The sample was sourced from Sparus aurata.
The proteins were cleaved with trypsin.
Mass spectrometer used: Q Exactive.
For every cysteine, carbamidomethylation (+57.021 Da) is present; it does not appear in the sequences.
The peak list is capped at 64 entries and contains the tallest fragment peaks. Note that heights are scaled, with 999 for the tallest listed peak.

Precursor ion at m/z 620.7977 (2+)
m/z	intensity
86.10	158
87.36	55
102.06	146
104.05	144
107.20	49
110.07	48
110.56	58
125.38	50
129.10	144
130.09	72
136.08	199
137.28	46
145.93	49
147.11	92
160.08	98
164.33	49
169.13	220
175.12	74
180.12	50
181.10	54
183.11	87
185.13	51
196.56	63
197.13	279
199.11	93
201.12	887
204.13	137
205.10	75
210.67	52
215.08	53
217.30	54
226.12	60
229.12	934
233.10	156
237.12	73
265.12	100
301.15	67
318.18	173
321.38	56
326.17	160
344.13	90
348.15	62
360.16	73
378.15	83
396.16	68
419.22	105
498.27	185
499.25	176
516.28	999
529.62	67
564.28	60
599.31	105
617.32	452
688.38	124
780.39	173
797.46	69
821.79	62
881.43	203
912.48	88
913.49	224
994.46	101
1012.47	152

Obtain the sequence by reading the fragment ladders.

Precursor: m/z 620.7977; charge: 2+; neutral mass: 1239.581 Da.

y ladder, starting at 19.018 for water plus a proton, read from the C-terminus:
y1 147.11: +128.09 = K
y2 204.13: +57.02 = G
y3 318.18: +114.05 = N
y4 419.22: +101.04 = T
y5 516.28: +97.06 = P
y6 617.32: +101.04 = T
y7 780.39: +163.07 = Y
y8 881.43: +101.04 = T
y9 1012.47: +131.04 = M
MH+ minus the last y ion: 228.12 = a gap, perhaps D + L/I, or E + V

b ions, from the N-terminus, starting at a proton (1.007):
b2 229.12: +228.11 = a gap, perhaps D + L/I, or E + V, or M + P
b3 360.16: +131.04 = M

Combined: [gap 228.11]MTYTPTNGK. These steps give only the mass of each gap.

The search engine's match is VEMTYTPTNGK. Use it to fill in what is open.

VE weighs 228.111, for the gap of 228.11.
Calculated mass 1239.581 Da; observed 1239.581 Da.

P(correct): 0.99
Peak annotations: 102.06 -> imm(E); 104.05 -> imm(M); 129.10 -> y1-18; 130.09 -> y1-17; 136.08 -> imm(Y); 147.11 -> y1; 181.10 -> internal TP-18; 199.11 -> internal TP; 201.12 -> a2; 204.13 -> y2; 205.10 -> internal MT-28; 215.08 -> internal MT-18; 229.12 -> b2; 233.10 -> internal MT; 237.12 -> internal TY-28; 265.12 -> internal TY; 301.15 -> y3-17; 318.18 -> y3; 360.16 -> b3; 378.15 -> internal MTY-18; 396.16 -> internal MTY; 419.22 -> y4; 498.27 -> y5-18; 499.25 -> y5-17; 516.28 -> y5; 599.31 -> y6-18; 617.32 -> y6; 780.39 -> y7; 881.43 -> y8; 994.46 -> y9-18; 1012.47 -> y9